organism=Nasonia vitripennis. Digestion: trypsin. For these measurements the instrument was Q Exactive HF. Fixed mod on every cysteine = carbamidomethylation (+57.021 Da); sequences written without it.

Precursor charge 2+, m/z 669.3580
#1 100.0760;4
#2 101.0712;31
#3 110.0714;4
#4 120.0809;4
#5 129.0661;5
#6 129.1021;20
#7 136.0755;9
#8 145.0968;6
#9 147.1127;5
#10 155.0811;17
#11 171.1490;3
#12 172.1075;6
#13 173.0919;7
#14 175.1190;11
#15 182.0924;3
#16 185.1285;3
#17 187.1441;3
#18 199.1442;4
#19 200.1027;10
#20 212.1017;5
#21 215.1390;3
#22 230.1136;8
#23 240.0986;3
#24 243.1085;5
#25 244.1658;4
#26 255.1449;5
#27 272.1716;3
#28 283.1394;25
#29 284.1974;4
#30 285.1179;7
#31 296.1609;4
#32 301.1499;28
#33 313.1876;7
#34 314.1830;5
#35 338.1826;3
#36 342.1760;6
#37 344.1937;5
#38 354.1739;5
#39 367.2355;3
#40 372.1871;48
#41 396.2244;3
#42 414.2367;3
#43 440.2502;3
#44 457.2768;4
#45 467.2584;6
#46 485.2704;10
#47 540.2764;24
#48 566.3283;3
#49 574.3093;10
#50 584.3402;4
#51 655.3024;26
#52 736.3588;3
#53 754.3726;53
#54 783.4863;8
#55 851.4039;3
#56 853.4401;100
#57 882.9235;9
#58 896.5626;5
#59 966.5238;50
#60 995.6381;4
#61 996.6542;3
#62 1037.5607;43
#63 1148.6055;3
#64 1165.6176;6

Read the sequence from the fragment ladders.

The 2+ precursor ion, m/z 669.3580, has neutral mass 1336.701 Da.

The y-ion series, read from the C-terminus, with a start of 19.018 (water plus a proton):
y1 175.1190: +156.1012 = R
y2 338.1826: +163.0636 = Y
y4 540.2764: +202.0938 = maybe A + M, or T + T; order not shown
y5 655.3024: +115.0260 = D
y6 754.3726: +99.0702 = V
y7 853.4401: +99.0675 = V
y8 966.5238: +113.0837 = L/I
y9 1037.5607: +71.0369 = A
y10 1165.6176: +128.0569 = Q
The last y ion falls 172.09 short of MH+, which corresponds to maybe A + T; order not shown

Beginning at a proton (1.007), read the b ions from the N-terminus:
b2 173.0919: +172.0846 = maybe A + T; order not shown
b3 301.1499: +128.0580 = Q
b4 372.1871: +71.0372 = A
b5 485.2704: +113.0833 = L/I
b6 584.3402: +99.0698 = V

Partial sequence: [172.0846]QALVVD[202.0938]YR. L = Leu or Ile.

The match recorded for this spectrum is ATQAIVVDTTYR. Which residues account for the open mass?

- AT: calculated 172.085, observed 172.0846
- TT: calculated 202.095, observed 202.0938
Calculated mass 1336.699 Da; observed 1336.701 Da.

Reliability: 99%
Fragment ions: 101.07 (imm(Q)), 136.08 (imm(Y)), 145.10 (a_2), 155.08 (b_2-18), 171.15 (internal VV-28), 172.11 (internal QA-28), 173.09 (b_2), 175.12 (y_1), 185.13 (internal AI), 199.14 (internal VV), 200.10 (internal QA), 212.10 (internal TQ-18), 230.11 (internal TQ), 283.14 (b_3-18), 284.20 (internal AIV), 301.15 (b_3), 313.19 (internal QAI), 338.18 (y_2), 344.19 (a_4), 354.17 (b_4-18), 372.19 (b_4), 414.24 (internal TQAI), 457.28 (a_5), 467.26 (b_5-18), 485.27 (b_5), 540.28 (y_4), 566.33 (b_6-18), 574.31 (y_10-18^2), 584.34 (b_6), 655.30 (y_5), 736.36 (y_6-18), 754.37 (y_6), 853.44 (y_7), 966.52 (y_8), 1037.56 (y_9), 1165.62 (y_10)